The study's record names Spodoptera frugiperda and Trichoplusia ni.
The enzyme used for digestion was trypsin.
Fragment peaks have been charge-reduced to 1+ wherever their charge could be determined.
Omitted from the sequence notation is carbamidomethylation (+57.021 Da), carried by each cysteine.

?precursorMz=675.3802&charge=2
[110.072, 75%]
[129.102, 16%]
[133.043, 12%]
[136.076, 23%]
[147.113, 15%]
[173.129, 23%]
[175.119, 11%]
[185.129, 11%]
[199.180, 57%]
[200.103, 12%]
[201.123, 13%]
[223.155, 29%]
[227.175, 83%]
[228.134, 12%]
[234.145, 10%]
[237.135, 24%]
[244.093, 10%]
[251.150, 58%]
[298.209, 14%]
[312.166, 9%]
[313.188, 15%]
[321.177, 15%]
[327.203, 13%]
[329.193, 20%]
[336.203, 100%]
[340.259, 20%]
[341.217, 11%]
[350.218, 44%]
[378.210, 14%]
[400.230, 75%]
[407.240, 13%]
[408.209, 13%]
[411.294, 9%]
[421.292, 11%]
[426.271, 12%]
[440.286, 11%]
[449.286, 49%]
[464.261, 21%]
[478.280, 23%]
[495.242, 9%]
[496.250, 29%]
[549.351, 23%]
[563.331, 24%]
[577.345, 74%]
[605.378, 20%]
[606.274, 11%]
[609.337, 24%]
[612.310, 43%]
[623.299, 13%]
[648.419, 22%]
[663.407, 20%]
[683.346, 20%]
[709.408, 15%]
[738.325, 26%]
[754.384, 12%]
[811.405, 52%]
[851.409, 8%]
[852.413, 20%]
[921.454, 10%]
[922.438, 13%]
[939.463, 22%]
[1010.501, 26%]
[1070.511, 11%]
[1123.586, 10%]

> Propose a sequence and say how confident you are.
LLLAQGAAPDAPGR
Confidence: 99%

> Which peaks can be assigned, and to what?
ion	m/z
b2	227.175
y4	400.230
a2	199.180
y9	811.405
y6	612.310
y11	1010.501
y10	939.463
y7	683.346
b3	340.259
y3	329.193
int(LAQ)	313.188
y10-NH3	922.438
int(GAA)	200.103
int(LLAQ)	426.271
y8	754.384
y1	175.119
y12	1123.586
y10-H2O	921.454
b4	411.294
y3-NH3	312.166

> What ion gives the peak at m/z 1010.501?
Identity of m/z 1010.501: y11 - the last 11 residues (AQGAAPDAPGR), charge 1+.

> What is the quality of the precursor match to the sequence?
Since the calculated m/z is 675.3804, the error works out to -0.3 ppm.

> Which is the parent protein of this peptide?
Ankyrin-3 isoform X1 (LOC118280717, A0A9R0DXM4, Spodoptera frugiperda), residues 579 to 592; number of other genes with the same peptide: 1.